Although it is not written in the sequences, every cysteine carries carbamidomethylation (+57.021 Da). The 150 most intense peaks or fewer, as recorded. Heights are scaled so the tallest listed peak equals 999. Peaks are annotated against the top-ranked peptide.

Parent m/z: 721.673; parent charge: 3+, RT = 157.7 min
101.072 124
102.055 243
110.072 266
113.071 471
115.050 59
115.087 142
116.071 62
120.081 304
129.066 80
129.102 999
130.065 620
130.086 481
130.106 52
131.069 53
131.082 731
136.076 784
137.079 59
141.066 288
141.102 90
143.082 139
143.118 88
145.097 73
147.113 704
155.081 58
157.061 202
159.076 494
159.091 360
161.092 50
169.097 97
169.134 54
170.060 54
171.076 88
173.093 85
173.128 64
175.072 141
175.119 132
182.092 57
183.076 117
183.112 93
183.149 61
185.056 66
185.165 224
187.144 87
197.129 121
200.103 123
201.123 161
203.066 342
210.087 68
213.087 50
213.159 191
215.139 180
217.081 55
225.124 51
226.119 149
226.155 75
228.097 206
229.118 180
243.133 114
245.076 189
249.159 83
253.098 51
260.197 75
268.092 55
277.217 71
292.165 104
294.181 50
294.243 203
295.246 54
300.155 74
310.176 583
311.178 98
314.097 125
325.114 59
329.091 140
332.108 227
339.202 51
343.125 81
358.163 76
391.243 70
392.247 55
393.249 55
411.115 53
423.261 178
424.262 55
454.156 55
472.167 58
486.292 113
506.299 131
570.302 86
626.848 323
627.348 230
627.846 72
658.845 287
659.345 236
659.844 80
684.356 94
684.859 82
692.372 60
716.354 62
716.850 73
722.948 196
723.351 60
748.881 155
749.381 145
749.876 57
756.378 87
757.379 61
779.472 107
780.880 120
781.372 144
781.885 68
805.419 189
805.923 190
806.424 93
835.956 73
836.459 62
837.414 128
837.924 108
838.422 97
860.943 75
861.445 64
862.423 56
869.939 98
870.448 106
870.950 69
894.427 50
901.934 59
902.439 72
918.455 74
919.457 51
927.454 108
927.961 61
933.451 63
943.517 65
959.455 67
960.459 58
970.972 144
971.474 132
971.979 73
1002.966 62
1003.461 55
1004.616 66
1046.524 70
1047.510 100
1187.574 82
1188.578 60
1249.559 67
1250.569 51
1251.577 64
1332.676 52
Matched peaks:
y1 147.113
y2 310.176
y3 423.261
y4 570.302
y5 756.378
y7 1047.510
y9^2 658.845
y10^2 716.354
y11^2 780.880
y12^2 837.414
y13^2 901.934
y14^2 959.455
y15^2 1002.966
b2 159.076
y1-18 129.102
y1-17 130.086
y2-18 292.165
y4-64 506.299
y5-64 692.372
y9-64^2 626.848
y10-64^2 684.356
y11-64^2 748.881
y12-64^2 805.419
y13-64^2 869.939
y14-64^2 927.454
y15-64^2 970.972
b2-18 141.066
b3-18 228.097
b4-18 343.125
b5-18 472.167
a2 131.082
int SDE-18 314.097
int SDE 332.108
int DEL 358.163
imm(Q) 101.072
imm(E) 102.055
imm(Y) 136.076
imm(W) 159.091
y1-18 M+1 130.106
imm(Y) M+1 137.079
y2 M+1 311.178
y3 M+1 424.262
y9-64^2 M+1 627.348
y9-64^2 M+2 627.846
y9^2 M+1 659.345
y9^2 M+2 659.844
y10-64^2 M+1 684.859
y10^2 M+1 716.850
y11-64^2 M+1 749.381
y11-64^2 M+2 749.876
y5 M+1 757.379
y12-64^2 M+1 805.923
y12-64^2 M+2 806.424
y13-64^2 M+1 870.448
y13-64^2 M+2 870.950
y13^2 M+1 902.439
y14-64^2 M+1 927.961
y15-64^2 M+1 971.474
y15-64^2 M+2 971.979
y15^2 M+1 1003.461
Likeliest peptide: GTSDELEDLRYQWM(ox)LYK, confident
Mods: oxidation on M14
Elemental formula: C96H143N23O32S
Share of listed intensity explained: 54%
From protein: Nesprin-3 (SYNE3, Q6ZMZ3)
Residues: 870-886
Neutral mass: 2161.997 Da
Residues whose order the peaks leave open: G1-T2, L9-R10, Y11-Q12

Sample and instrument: Derived from Homo sapiens. Experimental condition: material: peripheral blood mononuclear cells; treatment: inflammatory stimulation; extract: nuclear proteins; method: Q Exactive LC-MS/MS. The peptides result from digestion with trypsin. Fragmentation mode: HCD.